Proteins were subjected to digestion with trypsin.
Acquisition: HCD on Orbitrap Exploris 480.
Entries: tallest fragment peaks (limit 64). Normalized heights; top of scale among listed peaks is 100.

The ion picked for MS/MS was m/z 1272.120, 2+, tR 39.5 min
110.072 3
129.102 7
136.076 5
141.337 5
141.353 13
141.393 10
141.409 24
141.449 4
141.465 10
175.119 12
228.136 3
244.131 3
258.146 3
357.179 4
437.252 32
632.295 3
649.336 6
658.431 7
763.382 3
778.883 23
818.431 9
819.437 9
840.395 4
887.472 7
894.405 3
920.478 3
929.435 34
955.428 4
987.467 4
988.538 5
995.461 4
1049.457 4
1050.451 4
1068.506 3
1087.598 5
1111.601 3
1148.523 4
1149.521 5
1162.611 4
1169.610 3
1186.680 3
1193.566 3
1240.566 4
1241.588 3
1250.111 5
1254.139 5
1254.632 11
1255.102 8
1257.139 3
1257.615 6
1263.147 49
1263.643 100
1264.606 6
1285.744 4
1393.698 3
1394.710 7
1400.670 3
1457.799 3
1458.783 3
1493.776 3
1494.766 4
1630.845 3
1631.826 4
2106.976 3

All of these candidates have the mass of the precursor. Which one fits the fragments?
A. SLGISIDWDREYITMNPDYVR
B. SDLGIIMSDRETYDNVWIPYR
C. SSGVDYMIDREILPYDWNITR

Final answer: A, SLGISIDWDREYITMNPDYVR. Ion types: b and y; matched: 12 for A, 1 for B and 1 for C.

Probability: 99%
Explained peaks:
y1	175.119
y3	437.252
y5	649.336
y6	763.382
y7	894.405
y8	995.461
y11	1400.670
y12^2	778.883
y14^2	929.435
b3	258.146
b9	987.467
b18	2106.976
y5-17	632.295
b11-18	1254.632
b14-18	1631.826
Y immonium	136.076